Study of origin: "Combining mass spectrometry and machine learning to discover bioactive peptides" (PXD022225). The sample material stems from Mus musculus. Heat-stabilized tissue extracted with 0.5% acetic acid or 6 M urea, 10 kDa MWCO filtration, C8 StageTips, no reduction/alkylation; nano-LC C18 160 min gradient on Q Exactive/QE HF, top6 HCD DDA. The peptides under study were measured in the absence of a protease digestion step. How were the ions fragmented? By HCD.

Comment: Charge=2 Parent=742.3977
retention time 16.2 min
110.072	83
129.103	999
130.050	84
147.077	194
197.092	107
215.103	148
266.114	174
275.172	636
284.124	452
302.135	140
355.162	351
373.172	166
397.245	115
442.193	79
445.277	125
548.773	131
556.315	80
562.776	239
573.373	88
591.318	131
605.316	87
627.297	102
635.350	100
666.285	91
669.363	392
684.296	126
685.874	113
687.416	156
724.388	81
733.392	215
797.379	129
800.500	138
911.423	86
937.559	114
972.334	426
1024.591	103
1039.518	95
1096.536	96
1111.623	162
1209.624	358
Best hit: (ac)-ATSASSHLNKGIKQ [0.99]
PTMs: acetylation on the N-terminus | Elemental formula: C62H106N20O22 | Monoisotopic mass: 1482.7791 Da | Precursor error: +1.2 ppm | Bonds covered: 13 of 13 | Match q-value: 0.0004 | Taxon: Mus musculus
Explained peaks: 110.072: H immonium, 130.050: y1-NH3+, 147.077: y1+, 197.092: b2-H2O+, 215.103: b2+, 275.172: y2+, 284.124: b3-H2O+, 302.135: b3+, 355.162: b4-H2O+, 373.172: b4+, 442.193: b5-H2O+, 445.277: y4+, 548.773: b11++, 556.315: y10++, 573.373: y5+, 605.316: b12++, 635.350: y12++, 666.285: b7-H2O+, 669.363: b13++, 684.296: b7+, 685.874: y13++, 687.416: y6+, 733.392: prec-H2O++, 797.379: b8+, 800.500: y7+, 911.423: b9+, 937.559: y8+, 1024.591: y9+, 1039.518: b10+, 1096.536: b11+, 1111.623: y10+, 1209.624: b12+